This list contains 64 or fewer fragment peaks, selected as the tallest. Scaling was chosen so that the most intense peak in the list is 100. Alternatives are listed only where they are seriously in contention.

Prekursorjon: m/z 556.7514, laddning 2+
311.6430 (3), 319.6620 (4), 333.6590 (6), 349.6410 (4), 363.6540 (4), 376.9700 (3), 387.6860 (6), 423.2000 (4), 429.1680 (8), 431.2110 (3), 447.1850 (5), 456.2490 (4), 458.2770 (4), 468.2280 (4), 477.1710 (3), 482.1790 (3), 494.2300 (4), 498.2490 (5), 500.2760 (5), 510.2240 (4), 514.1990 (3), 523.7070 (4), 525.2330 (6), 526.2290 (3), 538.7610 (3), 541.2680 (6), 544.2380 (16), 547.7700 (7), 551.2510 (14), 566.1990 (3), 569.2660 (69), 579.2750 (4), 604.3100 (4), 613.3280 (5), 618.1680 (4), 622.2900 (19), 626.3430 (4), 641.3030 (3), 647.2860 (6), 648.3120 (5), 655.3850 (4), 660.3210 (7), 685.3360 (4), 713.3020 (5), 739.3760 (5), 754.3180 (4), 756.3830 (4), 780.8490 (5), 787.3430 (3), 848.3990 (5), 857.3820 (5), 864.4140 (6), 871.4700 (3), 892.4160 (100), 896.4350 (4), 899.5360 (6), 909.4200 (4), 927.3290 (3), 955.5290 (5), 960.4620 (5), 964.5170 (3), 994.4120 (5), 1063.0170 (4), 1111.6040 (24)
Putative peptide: no reliable match

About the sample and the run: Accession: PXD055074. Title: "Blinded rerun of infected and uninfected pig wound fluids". organism=Sus scrofa domesticus. Sample conditions: material: wound fluid from dressing; time: 24 hours post infection (day 1); extract: endogenous peptides (30 kDa filtrate). Protein cleavage by trypsin. Instrument for these spectra: timsTOF HT.